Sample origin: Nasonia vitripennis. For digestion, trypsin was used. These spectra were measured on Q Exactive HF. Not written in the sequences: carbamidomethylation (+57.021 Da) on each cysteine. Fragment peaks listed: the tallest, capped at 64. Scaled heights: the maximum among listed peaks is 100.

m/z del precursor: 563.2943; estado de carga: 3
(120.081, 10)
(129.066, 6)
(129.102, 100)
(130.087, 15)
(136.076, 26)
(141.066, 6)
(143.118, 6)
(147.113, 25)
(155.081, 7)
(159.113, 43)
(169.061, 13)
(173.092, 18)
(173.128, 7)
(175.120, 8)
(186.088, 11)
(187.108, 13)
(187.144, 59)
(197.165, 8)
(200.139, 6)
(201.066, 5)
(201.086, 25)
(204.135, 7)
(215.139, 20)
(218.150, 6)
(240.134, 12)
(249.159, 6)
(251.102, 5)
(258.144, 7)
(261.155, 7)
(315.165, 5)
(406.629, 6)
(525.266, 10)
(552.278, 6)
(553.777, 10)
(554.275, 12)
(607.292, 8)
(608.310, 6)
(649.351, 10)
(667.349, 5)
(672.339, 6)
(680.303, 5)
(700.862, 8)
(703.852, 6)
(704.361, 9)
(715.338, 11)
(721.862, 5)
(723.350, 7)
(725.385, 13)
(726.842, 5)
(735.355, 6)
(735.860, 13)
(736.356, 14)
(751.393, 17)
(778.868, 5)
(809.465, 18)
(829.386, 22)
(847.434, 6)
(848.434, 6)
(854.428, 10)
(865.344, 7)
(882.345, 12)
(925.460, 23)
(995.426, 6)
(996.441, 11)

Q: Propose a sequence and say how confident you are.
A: SVTGQDYKPNSPPVAK
Probability: 99%

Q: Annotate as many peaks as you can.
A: 129.102 is y1-H2O | 159.113 is y3^2 | 136.076 is imm(Y) | 147.113 is y1 | 809.465 is y8 | 751.393 is y14^2 | 130.087 is y1-NH3 | 736.356 is b14^2+i | 187.108 is b2 | 735.860 is b14^2 | 240.134 is int VTG-H2O | 700.862 is y13^2 | 258.144 is int VTG | 608.310 is y11^2 | 218.150 is y2 | 200.139 is y2-H2O | 672.339 is y12^2

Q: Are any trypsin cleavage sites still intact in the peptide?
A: Missed cleavages: none.

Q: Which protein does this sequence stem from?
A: Bifunctional glutamate/proline--tRNA ligase (A0A7M7QFY7), residues 800 to 815.

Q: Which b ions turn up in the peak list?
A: b2 and b14.

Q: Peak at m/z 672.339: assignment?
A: The signal at m/z 672.339 is annotated y12^2: the last 12 residues (QDYKPNSPPVAK), charge 2+.